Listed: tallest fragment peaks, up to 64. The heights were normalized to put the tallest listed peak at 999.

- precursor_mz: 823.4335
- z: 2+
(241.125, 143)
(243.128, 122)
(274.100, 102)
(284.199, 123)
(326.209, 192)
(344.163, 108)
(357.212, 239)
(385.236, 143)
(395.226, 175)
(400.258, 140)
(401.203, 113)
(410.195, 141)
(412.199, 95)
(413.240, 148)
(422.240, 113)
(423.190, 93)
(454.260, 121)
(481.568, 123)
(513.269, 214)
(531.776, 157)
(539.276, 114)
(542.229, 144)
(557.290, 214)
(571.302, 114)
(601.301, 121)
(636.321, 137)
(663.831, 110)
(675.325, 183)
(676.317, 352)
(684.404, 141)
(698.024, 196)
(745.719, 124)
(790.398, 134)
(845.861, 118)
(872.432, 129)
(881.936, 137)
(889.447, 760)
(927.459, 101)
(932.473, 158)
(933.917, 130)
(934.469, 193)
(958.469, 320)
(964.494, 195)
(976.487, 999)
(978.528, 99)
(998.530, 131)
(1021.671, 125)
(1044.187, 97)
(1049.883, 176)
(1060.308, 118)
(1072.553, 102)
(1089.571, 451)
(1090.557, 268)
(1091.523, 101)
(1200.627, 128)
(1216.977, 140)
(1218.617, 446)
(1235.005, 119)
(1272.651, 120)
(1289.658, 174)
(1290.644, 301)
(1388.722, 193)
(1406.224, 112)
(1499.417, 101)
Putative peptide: GSLVAELSTIEFSHR
Reliability: near certain
Calculated monoisotopic mass: 1644.8471 Da | Precursor mass error: +3.2 ppm | Explained intensity: 43% | Cleavages seen: 7 of 14 | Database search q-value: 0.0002 | Protein: Dynein axonemal intermediate chain 2 (Dnai2, A2AC93) | Protein's organism: Mus musculus | Precursor neutral mass: 1644.852 Da | Order not shown by the fragments: G1-L3, T9-I10, E11-R15
Annotation:
| m/z | ion |
|---|---|
| 976.49 | y8 |
| 889.45 | y7 |
| 1089.57 | y9 |
| 1218.62 | y10 |
| 958.47 | y8-H2O |
| 357.21 | b4 |
| 557.29 | b6 |
| 1388.72 | y12 |
| 675.33 | y5 |
| 1289.66 | y11 |
| 413.24 | int. LVAE |
| 636.32 | y11-H2O++ |
| 872.43 | y7-NH3 |
| 284.20 | int. LVA |
| 601.30 | y10-NH3++ |
| 539.28 | b6-H2O |
| 401.20 | int. AELS |
| 1072.55 | y9-NH3 |

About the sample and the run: This one is from Mus musculus. Sample details: material: sperm from caudal epididymis; time: 8 weeks old; multiplexed genotypes: Tmem232 knockout and wild type. Proteolysis: trypsin. Data acquired on timsTOF Pro. Processing: isotope clusters collapsed and converted to charge 1; other peaks left as measured.